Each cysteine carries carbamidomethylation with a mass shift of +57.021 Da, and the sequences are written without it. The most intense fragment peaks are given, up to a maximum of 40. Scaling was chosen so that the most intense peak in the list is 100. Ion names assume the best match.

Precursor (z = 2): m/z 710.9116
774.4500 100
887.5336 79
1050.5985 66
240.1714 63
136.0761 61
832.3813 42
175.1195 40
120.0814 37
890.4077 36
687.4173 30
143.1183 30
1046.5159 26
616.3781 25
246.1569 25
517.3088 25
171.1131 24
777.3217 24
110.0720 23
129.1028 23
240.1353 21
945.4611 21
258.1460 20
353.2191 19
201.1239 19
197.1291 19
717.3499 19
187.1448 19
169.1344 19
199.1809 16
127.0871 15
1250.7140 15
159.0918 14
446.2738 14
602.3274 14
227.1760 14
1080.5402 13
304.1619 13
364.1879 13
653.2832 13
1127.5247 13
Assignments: 175.1195 (y1 +R) | 446.2738 (y4 +ATV) | 517.3088 (y5 +A) | 616.3781 (y6 +V) | 687.4173 (y7 +A) | 774.4500 (y8 +S) | 887.5336 (y9 +L) | 1050.5985 (y10 +Y) | 1250.7140 (y12 +SL) | 171.1131 (b2 +AV) | 258.1460 (b3 +S) | 240.1353 (b3-H2O) | 353.2191 (b4-H2O) | 143.1183 (a2) | 201.1239 (internal SL) | 364.1879 (internal SLY) | 136.0761 (immonium Y)
Likeliest peptide: AVSLYLSAVAATVR - 99%
Molecular formula: C64H109N17O19
Mass error: +0.1 ppm
Intensity explained: 54%
Bonds covered: 10 of 13
From protein: Small ribosomal subunit protein uS2 (rpsB, A0A176X538)
Species: Enterobacter cloacae
Measured neutral mass: 1419.809 Da

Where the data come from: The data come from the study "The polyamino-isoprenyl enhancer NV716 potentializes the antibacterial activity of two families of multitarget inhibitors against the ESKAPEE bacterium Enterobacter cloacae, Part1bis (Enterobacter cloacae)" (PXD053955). Sample origin: Enterobacter cloacae. Experimental condition: strain: ATCC 23355; material: cell lysate; extract: streptavidin enrichment of click-labelled proteins. The enzyme used for digestion was trypsin. The instrument was Q Exactive Plus. Fragment peaks have been charge-reduced to 1+ wherever their charge could be determined.